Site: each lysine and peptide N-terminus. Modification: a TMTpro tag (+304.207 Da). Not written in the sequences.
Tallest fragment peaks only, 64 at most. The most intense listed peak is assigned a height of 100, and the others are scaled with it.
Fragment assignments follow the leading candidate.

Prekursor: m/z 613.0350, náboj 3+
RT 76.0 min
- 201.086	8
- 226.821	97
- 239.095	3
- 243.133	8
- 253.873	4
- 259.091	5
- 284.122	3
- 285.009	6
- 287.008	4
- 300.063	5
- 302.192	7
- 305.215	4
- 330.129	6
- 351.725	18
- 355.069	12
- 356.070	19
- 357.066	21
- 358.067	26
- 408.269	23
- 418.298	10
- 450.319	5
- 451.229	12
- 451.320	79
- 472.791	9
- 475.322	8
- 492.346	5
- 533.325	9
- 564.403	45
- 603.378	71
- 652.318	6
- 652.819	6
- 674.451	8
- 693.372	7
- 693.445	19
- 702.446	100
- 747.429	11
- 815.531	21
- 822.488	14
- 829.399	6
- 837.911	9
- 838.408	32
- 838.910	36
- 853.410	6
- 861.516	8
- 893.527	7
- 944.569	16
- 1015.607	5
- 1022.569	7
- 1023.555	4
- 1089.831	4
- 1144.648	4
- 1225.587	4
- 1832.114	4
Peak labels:
internal EA	201.086
internal IE	243.133
internal EE	259.091
intact tag	305.215
internal EAE	330.129
b1	418.298
y1	451.320
b2	475.322
y2	564.403
b3	603.378
a4	674.451
y3	693.445
b4	702.446
b5	815.531
y4	822.488
y5	893.527
b6	944.569
b7	1015.607
y6	1022.569
b8	1144.648
Top hit: IGQVIEAEEIK
Reliability: 99%
Could also be: none found
PTMs: only the fixed ones | Molecular formula: C70[13C]14H143N15[15N]4O25 | Calculated mass: 1836.0854 Da | Precursor mass error: -1.2 ppm | Share of listed intensity explained: 51% | Backbone bonds with an ion: 10 of 10 | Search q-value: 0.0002 | Neutral mass: 1836.083 Da | Order taken from the database: none

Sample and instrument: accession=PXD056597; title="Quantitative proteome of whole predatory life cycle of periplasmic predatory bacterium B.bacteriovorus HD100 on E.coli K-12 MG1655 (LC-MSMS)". Origin (species): Bdellovibrio bacteriovorus HD100. The sample: strain: HD100 and K-12 MG1655; material: cell pellet; genotype: wild type; medium: Ca/HEPES buffer. The protease used was trypsin. Measured on Orbitrap Fusion Lumos.